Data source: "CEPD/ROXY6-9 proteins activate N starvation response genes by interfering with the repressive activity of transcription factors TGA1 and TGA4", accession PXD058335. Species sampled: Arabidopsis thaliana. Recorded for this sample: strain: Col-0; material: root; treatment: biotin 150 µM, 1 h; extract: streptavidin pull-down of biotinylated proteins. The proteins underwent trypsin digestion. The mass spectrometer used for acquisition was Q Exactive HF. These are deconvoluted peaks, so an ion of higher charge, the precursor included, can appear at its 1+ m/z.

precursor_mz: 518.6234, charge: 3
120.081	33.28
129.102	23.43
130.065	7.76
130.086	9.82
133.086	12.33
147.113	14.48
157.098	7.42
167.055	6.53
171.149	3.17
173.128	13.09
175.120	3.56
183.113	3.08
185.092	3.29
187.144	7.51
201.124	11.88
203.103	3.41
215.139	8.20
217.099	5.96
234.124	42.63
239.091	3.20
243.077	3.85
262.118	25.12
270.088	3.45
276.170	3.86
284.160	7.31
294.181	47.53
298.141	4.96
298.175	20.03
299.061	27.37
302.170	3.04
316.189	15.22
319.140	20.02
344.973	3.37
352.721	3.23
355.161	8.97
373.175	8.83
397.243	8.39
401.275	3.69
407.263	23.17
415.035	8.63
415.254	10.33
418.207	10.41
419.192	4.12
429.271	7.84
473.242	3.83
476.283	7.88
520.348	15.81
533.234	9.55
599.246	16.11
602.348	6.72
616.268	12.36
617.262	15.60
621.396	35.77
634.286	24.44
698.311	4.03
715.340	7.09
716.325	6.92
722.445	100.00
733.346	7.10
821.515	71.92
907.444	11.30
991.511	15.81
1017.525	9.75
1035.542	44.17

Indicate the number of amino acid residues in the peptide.
A total of 14 residues.

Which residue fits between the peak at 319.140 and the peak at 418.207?
A gap of 99.067 fits valine (V), residue mass 99.068.

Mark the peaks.
722.445  y6
821.515  y7
294.181  y2
234.124  a2
621.396  y5
120.081  imm F
262.118  b2
634.286  b6
129.102  y1-H2O
407.263  y3
319.140  b3
520.348  y4
617.262  b6-NH3
147.113  y1
173.128  TV-CO internal
616.268  b6-H2O
201.124  TV internal
418.207  b4
415.254  VTTL internal
130.086  y1-NH3
533.234  b5
215.139  TL internal
429.271  TTLI internal
187.144  TL-CO internal
157.098  GV internal
284.160  VTT-H2O internal
733.346  b7
715.340  b7-H2O
716.325  b7-NH3
419.192  FGVD internal
276.170  y2-H2O
203.103  TT internal
185.092  TT-H2O internal
352.721  y6-H2O(2+)
183.113  TV-H2O internal
302.170  VTT internal

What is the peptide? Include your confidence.
NFGVDTVVTTLIFK - confident, 99%